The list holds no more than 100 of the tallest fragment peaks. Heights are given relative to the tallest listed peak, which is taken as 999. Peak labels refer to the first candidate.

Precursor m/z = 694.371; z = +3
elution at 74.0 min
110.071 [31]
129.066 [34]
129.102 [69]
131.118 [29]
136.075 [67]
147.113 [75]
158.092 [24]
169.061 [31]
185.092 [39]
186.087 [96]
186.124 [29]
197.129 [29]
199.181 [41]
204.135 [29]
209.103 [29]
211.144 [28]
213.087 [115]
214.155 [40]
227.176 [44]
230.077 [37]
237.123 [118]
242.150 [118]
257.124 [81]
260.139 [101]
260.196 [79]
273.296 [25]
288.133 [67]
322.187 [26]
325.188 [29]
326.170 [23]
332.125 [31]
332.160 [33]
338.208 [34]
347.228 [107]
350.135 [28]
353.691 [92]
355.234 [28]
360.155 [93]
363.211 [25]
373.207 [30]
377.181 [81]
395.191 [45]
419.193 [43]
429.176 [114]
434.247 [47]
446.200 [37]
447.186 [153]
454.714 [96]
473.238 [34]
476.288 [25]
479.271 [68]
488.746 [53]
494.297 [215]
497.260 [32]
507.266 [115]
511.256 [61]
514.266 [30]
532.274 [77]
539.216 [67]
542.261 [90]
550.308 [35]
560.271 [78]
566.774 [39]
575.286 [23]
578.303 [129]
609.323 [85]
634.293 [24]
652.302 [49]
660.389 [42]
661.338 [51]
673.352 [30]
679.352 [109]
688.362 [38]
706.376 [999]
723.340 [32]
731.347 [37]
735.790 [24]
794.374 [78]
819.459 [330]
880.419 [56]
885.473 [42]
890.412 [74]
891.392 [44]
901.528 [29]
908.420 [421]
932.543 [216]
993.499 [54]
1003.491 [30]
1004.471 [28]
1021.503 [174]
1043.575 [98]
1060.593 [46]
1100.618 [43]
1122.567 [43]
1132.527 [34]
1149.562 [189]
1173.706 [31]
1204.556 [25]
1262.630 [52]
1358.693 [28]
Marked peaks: 147.113 (y1 +K); 260.196 (y2 +L); 347.228 (y3 +S); 494.297 (y4 +F); 609.323 (y5 +D); 706.376 (y6 +P); 353.691 (y6 2+); 819.459 (y7 +I); 932.543 (y8 +I); 1060.593 (y9 +Q); 186.087 (b2 +AN); 257.124 (b3 +A); 507.266 (b5 +LH); 578.303 (b6 +A); 679.352 (b7 +T); 794.374 (b8 +N[Deamidated]); 908.420 (b9 +N); 454.714 (b9 2+); 1021.503 (b10 +L); 511.256 (b10 2+); 1149.562 (b11 +Q); 575.286 (b11 2+); 688.362 (b13 2+ +II); 129.102 (y1-H2O); 476.288 (y4-H2O); 1043.575 (y9-NH3); 169.061 (b2-NH3); 661.338 (b7-H2O); 890.412 (b9-H2O); 891.392 (b9-NH3); 446.200 (b9-NH3 2+); 1003.491 (b10-H2O); 1004.471 (b10-NH3); 1132.527 (b11-NH3); 566.774 (b11-NH3 2+); 1358.693 (b13-NH3); 158.092 (a2); 479.271 (a5); 550.308 (a6); 880.419 (a9); 185.092 (PD-CO internal); 199.181 (II-CO internal); 209.103 (HA internal); 211.144 (IP internal); 213.087 (PD internal); 214.155 (LQ-CO internal); 227.176 (II internal); 230.077 (N[Deamidated]N internal); 242.150 (LQ internal); 322.187 (ALH internal); 326.170 (IPD internal); 332.125 (DFS-H2O internal); 350.135 (DFS internal); 355.234 (LQI internal); 360.155 (PDF internal); 447.186 (PDFS internal); 473.238 (IPDF internal); 560.271 (PDFSL internal); 110.071 (immonium H)
Shortlist: {"ANALHATN[Deamidated]NLQIIPDFSLK": 0.90, "ANALHATNN[Deamidated]LQIIPDFSLK": 0.05}
The peaks do not settle the modification site.
Modifications: deamidation on N8; Molecular formula: C93H149N25O29; Calculated mass: 2080.0953 Da; Intensity explained: 75%; Backbone bonds with an ion: 16 of 18; Protein: Rabankyrin-5 (ANKFY1, Q9P2R3); Position in protein: 567-585; Species: Homo sapiens; Order not shown by the fragments: A1-N2, L4-H5

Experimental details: In terms of species, the sample is from Homo sapiens. The sample: clinical group: histologically normal; time: adult; material: retina; extract: basic reversed-phase peptide fractionation; method: basic reversed-phase fractionation, LTQ Orbitrap Elite; fraction: 22. Proteins were subjected to digestion with trypsin. Tandem mass spectra were obtained by HCD.